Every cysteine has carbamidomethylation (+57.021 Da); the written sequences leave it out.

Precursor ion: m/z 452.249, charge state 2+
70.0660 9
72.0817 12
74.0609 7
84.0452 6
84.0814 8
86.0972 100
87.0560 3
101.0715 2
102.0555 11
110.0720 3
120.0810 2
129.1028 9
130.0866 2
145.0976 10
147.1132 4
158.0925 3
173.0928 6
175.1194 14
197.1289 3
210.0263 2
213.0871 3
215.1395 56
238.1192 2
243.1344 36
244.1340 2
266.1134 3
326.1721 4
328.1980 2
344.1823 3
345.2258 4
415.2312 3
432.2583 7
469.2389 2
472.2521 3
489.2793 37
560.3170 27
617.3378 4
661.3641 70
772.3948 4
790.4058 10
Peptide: LETAGSGLR
Match confidence: 99%
PTMs: none
Cleavages seen: 7 of 8
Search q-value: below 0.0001
Species: Gibberella zeae
Precursor neutral mass: 902.483 Da
Order not fixed by the main ion series: G7-L8
Ions assigned:
86.0972  immonium L/I
661.3641  y7
215.1395  a2
489.2793  y5
243.1344  b2
560.3170  y6
175.1194  y1
102.0555  immonium E
790.4058  y8
145.0976  internal TA-28
432.2583  y4
74.0609  immonium T
84.0452  immonium E-18
173.0928  internal TA
345.2258  y3
772.3948  y8-18
326.1721  b3-18
158.0925  y1-17
472.2521  y5-17
344.1823  b3
415.2312  y4-17
328.1980  y3-17

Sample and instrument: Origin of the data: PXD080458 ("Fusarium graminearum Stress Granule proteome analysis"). The sample is from Fusarium graminearum. The sample: extract: stress granule-enriched fraction. Digestion of the proteins employed trypsin. Spectra from Q Exactive.